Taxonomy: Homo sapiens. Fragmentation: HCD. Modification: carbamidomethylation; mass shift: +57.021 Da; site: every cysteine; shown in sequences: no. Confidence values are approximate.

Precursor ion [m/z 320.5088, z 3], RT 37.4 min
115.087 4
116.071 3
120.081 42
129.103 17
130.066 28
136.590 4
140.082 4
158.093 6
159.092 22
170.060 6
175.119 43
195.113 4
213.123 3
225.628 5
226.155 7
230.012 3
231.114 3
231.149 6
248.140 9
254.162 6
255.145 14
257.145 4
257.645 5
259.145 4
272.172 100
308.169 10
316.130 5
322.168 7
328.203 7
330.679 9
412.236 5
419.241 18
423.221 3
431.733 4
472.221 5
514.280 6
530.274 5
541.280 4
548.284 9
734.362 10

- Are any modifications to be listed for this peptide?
  Nope.

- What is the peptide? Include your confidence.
  1. PKWEFPR (0.99)

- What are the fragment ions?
  y1: 175.119
y2: 272.172
y2^2: 136.590
y3: 419.241
y4: 548.284
y5: 734.362
y6^2: 431.733
b2: 226.155
b3: 412.236
b4: 541.280
y1-NH3: 158.093
y2-H2O: 254.162
y2-NH3: 255.145
y4-H2O: 530.274
y6-NH3^2: 423.221
int WE: 316.130
immonium F: 120.081
immonium W: 159.092